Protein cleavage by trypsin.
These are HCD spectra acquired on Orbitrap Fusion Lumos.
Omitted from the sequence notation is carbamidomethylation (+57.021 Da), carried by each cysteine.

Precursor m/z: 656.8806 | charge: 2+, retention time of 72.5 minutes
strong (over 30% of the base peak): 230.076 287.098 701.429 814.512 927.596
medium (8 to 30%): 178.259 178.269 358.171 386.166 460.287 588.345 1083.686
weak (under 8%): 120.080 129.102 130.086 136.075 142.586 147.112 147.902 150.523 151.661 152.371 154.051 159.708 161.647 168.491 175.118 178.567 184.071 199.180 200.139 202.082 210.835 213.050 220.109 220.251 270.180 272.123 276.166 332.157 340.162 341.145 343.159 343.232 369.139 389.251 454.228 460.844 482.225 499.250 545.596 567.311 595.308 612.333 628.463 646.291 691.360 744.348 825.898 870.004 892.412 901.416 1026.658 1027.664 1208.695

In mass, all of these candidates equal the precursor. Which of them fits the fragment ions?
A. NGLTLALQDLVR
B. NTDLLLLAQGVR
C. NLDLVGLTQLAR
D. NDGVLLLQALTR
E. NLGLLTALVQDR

Select D (NDGVLLLQALTR). b and y ions matched: 1 for A, 1 for B, 5 for C, 15 for D and 1 for E.

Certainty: almost certain
Matched peaks:
y1	175.118
a2	202.082
b2-NH3	213.050
b2	230.076
int. GVL	270.180
int. DGV	272.123
y2	276.166
b3	287.098
a4	358.171
b4-NH3	369.139
b4	386.166
y3	389.251
y4	460.287
b5-NH3	482.225
b5	499.250
y5	588.345
b6-NH3	595.308
b6	612.333
y6	701.429
y7	814.512
y8	927.596
y9	1026.658
y10	1083.686